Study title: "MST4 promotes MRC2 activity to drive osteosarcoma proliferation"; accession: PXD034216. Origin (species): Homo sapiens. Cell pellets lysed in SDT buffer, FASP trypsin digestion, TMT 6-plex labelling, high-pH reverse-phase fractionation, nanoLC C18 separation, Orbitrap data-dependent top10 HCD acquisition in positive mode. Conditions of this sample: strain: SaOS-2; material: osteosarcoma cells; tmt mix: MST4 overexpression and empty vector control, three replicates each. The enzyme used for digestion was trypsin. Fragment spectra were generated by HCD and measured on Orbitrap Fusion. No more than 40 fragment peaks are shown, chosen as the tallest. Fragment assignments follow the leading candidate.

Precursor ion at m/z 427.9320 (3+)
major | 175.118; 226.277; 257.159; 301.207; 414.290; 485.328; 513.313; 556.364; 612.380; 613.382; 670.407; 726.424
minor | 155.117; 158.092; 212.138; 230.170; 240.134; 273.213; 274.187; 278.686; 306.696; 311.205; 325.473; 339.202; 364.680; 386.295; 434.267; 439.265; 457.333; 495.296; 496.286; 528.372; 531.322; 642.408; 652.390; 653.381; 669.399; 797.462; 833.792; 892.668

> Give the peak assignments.
175.118 y_1 +R, 612.380 y_6, 306.696 y_6++, 797.462 y_8 +GQ, 301.207 b_1 +[+229.1629]-A, 414.290 b_2 +L, 485.328 b_3 +A, 670.407 b_5 +GQ, 158.092 y_1-NH3, 652.390 b_5-H2O, 653.381 b_5-NH3, 273.213 a_1, 386.295 a_2, 457.333 a_3, 642.408 a_5, 339.202 QLP internal, 230.170 intact tag

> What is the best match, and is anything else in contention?
1. [+229.1629]-ALAGQLPAVGR 90%